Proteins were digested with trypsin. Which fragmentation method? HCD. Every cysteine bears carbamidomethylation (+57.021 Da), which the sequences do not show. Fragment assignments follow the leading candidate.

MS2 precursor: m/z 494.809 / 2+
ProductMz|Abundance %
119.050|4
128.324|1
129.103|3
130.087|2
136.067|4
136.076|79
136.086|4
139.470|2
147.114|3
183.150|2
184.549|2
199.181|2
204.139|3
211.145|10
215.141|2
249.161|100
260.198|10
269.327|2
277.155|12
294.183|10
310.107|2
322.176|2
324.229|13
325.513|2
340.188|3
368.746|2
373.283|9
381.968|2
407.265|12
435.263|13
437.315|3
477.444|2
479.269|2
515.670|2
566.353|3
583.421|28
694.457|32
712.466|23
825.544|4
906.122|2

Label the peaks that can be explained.
m/z 147.114: y1
m/z 260.198: y2
m/z 373.283: y3
m/z 583.421: y5
m/z 712.466: y6
m/z 825.544: y7
m/z 277.155: b2
m/z 129.103: y1-H2O
m/z 130.087: y1-NH3
m/z 249.161: a2
m/z 183.150: internal PL-CO
m/z 211.145: internal PL
m/z 324.229: internal PLL
m/z 340.188: internal IQ[+0.9840]P
m/z 437.315: internal PLLL
m/z 136.076: Imm-Y

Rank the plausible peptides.
YIQ[+0.9840]PLLLK
Reliability: very strong

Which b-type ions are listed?
b2.

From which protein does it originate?
Peptidoglycan recognition protein 3 (PGLYRP3, Q96LB9), residues 154 to 161.

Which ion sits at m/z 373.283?
You are looking at y3 at m/z 373.283, which corresponds to the last 3 residues (LLK), charge 1+.

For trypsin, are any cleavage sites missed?
None present.